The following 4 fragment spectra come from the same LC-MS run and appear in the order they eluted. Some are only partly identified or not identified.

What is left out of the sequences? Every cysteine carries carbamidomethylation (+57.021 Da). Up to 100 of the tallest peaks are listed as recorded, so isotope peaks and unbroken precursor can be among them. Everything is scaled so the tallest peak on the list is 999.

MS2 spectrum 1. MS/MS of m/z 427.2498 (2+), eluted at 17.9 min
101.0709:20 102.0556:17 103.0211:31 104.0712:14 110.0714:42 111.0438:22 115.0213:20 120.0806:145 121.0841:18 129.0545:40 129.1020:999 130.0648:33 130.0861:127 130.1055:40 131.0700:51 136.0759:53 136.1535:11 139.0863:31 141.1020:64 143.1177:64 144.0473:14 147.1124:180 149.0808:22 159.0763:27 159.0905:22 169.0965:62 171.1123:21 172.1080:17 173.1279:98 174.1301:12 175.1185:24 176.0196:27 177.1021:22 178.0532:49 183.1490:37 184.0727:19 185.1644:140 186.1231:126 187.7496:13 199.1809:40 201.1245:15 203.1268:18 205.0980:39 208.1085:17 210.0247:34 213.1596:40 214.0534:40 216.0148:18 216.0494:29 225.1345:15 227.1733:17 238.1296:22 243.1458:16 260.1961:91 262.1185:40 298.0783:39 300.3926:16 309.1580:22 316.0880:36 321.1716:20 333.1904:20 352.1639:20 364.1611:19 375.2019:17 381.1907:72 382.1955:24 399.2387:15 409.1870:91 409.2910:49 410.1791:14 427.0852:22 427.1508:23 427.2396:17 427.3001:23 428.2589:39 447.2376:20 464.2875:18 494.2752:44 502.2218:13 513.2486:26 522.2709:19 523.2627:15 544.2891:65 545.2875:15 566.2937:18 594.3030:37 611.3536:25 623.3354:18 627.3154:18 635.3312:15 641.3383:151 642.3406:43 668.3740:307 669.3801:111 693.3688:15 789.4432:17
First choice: GKGFGFIK
Confidence in the match: 99%
Lower-ranked matches: none close
Monoisotopic mass: 852.4858 Da
Error: -0.9 ppm
Bonds covered: 6 of 7
Protein: Splicing factor, proline- and glutamine-rich (Sfpq, Q8VIJ6)
Precursor neutral mass: 852.485 Da
Fragment ions: 120.0806 imm(F), 121.0841 imm(F) iso1, 129.1020 y(1)-H2O+, 130.0861 y(1)-NH3+, 130.1055 y(1)-H2O+ iso1, 147.1124 y(1)+, 169.0965 b(2)-NH3+, 186.1231 b(2)+, 225.1345 b(3)-H2O+, 243.1458 b(3)+, 260.1961 y(2)+, 262.1185 internal GFG, 333.1904 internal KGF, 352.1639 internal FGF, 409.1870 internal GFGF, 447.2376 b(5)+, 464.2875 y(4)+, 594.3030 b(6)+, 611.3536 y(5)+, 668.3740 y(6)+, 669.3801 y(6)+ iso1

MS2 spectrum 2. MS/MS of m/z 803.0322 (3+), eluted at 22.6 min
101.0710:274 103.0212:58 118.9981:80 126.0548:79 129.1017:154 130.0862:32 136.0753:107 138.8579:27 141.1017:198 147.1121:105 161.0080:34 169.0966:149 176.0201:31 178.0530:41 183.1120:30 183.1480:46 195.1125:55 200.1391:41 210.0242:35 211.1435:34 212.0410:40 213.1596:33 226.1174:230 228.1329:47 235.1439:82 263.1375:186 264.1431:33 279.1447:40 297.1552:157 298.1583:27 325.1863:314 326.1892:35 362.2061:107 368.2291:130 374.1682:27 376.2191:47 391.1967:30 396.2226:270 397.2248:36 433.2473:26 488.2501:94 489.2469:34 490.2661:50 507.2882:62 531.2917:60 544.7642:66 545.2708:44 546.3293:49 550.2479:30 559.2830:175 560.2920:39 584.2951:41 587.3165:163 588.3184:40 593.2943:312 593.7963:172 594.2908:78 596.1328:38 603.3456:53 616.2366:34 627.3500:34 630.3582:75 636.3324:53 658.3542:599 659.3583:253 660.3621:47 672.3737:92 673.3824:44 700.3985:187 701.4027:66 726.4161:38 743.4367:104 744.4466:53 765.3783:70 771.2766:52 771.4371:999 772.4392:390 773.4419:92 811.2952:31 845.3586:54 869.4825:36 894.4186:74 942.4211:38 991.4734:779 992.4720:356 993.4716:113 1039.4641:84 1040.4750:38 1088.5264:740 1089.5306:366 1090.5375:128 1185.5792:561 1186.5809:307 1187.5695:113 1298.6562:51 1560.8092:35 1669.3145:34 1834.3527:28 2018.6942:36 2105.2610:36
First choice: unidentified
Precursor neutral mass: 2406.075 Da

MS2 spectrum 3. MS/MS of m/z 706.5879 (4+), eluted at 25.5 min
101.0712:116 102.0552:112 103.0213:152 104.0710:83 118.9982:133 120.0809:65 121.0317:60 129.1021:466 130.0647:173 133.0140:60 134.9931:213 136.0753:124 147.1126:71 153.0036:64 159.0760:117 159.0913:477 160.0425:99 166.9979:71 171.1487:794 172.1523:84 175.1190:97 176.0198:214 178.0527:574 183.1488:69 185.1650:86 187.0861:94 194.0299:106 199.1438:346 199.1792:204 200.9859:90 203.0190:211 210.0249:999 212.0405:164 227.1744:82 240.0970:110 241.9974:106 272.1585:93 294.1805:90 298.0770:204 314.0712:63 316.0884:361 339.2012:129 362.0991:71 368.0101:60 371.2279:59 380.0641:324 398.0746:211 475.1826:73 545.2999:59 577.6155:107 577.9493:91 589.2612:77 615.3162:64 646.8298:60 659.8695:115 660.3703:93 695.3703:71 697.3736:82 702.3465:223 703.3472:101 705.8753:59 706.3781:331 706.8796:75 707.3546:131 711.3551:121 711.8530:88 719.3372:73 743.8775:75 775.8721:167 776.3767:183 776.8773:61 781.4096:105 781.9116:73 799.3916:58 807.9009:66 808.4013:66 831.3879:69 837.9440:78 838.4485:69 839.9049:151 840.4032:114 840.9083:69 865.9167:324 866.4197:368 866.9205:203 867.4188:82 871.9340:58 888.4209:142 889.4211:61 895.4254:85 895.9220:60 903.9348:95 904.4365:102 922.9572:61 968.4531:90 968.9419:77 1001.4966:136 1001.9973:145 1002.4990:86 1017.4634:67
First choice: VKDMDLWEQQEEERITTM[Oxidation]QLER
Confidence in the match: 99%
Lower-ranked matches: none close
Monoisotopic mass: 2822.3215 Da
Error: +0.4 ppm
Bonds covered: 10 of 21
Protein: Eukaryotic translation initiation factor 3 subunit A (Eif3a, P23116)
Precursor neutral mass: 2822.322 Da
Fragment ions: 101.0712 imm(Q), 102.0552 imm(E), 159.0913 imm(W), 175.1190 y(1)+, 545.2999 y(4)+, 589.2612 b(5)+, 646.8298 y(10)++, 702.3465 b(6)+, 703.3472 b(6)+ iso1, 711.3551 y(11)++, 711.8530 y(11)++ iso1, 743.8775 y(12)-CH4SO++, 775.8721 y(12)++, 776.3767 y(12)++ iso1, 776.8773 y(12)++ iso2, 807.9009 y(13)-CH4SO++, 808.4013 y(13)-CH4SO++ iso1, 831.3879 y(13)-NH3++, 839.9049 y(13)++, 840.4032 y(13)++ iso1, 840.9083 y(13)++ iso2, 871.9340 y(14)-CH4SO++, 888.4209 b(7)+, 889.4211 b(7)+ iso1, 895.4254 y(14)-NH3++, 895.9220 y(14)-NH3++ iso1, 903.9348 y(14)++, 904.4365 y(14)++ iso1, 968.4531 y(15)++, 1017.4634 b(8)+

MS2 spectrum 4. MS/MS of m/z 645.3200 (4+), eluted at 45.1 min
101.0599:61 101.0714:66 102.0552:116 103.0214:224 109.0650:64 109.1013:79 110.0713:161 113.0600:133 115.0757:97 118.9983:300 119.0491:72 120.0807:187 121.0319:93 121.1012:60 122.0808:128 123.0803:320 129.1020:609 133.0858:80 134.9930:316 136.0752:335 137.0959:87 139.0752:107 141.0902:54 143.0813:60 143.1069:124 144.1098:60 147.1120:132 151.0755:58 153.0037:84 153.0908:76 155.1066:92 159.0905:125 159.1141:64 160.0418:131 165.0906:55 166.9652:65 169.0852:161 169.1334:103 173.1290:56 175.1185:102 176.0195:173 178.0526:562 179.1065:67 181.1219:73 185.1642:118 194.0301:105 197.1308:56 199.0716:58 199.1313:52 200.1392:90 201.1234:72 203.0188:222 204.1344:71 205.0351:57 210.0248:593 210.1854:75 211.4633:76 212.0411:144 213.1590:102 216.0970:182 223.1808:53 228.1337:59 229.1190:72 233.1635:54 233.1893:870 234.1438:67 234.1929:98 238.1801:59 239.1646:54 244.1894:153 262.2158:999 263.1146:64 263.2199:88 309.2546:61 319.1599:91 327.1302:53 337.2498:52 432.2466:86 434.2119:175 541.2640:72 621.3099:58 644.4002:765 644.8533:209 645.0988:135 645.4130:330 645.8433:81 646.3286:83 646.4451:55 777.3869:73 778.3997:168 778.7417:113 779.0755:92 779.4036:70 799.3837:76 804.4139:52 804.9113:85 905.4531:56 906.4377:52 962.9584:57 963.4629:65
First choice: NTEPVLDSDGSYFMYSKLRVEK
Confidence in the match: 90%
Lower-ranked matches: none close
Monoisotopic mass: 2577.2421 Da
Error: +3.4 ppm
Bonds covered: 6 of 21
Precursor neutral mass: 2577.251 Da
Fragment ions: 102.0552 imm(E), 120.0807 imm(F), 129.1020 y(1)-H2O+, 136.0752 imm(Y), 147.1120 y(1)+, 179.1065 y(3)-H2O++, 199.0716 b(2)-NH3+, 216.0970 b(2)+, 327.1302 b(3)-H2O+, 541.2640 b(5)+, 804.4139 y(13)++, 804.9113 y(13)++ iso1, 905.4531 y(15)++, 962.9584 y(16)++, 963.4629 y(16)++ iso1

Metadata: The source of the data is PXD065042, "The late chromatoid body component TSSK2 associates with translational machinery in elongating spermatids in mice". Taxonomy: Mus musculus. Sample details: strain: C57BL/6; material: testis lysate; treatment: anti-TSSK2 immunoprecipitation; extract: co-immunoprecipitation on Protein G beads. Proteolysis: trypsin. The instrument was Q Exactive HF, and the fragmentation method was HCD.